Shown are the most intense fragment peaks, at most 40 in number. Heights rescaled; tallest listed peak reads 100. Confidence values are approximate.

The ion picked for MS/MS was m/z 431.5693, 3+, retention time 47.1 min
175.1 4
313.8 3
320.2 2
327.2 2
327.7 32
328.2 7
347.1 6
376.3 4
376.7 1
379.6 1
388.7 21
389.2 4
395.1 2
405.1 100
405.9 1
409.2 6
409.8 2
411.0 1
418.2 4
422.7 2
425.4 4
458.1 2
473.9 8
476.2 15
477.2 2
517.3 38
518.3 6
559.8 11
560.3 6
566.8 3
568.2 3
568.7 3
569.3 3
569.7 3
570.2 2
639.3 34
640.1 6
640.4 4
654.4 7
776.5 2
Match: (+304.21)-LVHYEGDR
Match confidence: almost certain, 99%
Next best: none found
Modifications: a TMTpro tag on the N-terminus; Molecular formula: C51[13C]7H90N14[15N]2O17; Calculated mass: 1291.6845 Da; Mass error: +1.2 ppm; Bond coverage: 6 of 7; Protein: Beta-galactosidase (KY5_6360c, A0A291QIJ0); Species: Streptomyces formicae; Observed mass: 1291.686 Da; Order not shown by the fragments: G6-D7
Fragment ions:
175.1,y1
320.2,y5++
327.7,b3++
347.1,y3
388.7,y6++
409.2,b4++
418.2,b1
473.9,b5++
476.2,y4
477.2,y4 M+1
517.3,b2
518.3,b2 M+1
559.8,b7++
639.3,y5
640.1,y5 M+1
654.4,b3

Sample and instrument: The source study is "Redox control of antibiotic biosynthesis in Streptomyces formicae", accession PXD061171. The sample was obtained from Streptomyces formicae. Sample details: material: whole-cell biomass; medium: SFM agar; time: 5 days growth. Enzyme: trypsin. Which instrument and fragmentation? Orbitrap Eclipse and CID. Fragment masses are of low resolution, good to about 0.5 m/z.